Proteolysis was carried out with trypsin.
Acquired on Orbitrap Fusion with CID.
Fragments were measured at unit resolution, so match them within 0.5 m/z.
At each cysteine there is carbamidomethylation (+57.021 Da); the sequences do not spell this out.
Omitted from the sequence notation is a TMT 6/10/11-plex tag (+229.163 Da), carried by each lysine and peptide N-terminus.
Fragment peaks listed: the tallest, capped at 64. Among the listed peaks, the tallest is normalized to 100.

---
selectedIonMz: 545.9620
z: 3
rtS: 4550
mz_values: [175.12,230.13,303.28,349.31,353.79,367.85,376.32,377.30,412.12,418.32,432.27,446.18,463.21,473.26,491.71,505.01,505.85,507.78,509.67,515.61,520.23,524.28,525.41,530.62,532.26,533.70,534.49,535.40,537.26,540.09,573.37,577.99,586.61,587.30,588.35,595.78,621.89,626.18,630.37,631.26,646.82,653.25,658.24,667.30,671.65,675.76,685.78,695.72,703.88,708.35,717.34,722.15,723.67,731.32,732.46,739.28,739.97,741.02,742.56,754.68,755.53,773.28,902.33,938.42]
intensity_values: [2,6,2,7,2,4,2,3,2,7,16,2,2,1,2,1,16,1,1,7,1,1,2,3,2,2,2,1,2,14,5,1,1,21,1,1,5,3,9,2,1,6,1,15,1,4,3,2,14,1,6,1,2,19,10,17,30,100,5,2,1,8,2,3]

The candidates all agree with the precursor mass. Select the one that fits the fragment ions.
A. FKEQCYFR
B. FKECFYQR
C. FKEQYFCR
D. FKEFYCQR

D = FKEFYCQR. The b and y ion matches total 9 for A, 10 for B, 9 for C and 14 for D.

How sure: 99%
Peaks accounted for:
b_5++: 587.30
b_7++: 731.32
b_4++: 505.85
b_3++: 432.27
b_6++: 667.30
precursor-H2O+++: 540.09
y_7++: 630.37
y_5: 773.28
a_1: 349.31
b_2++: 367.85
y_4: 626.18
b_1: 377.30
y_3: 463.21
y_1: 175.12
y_6: 902.33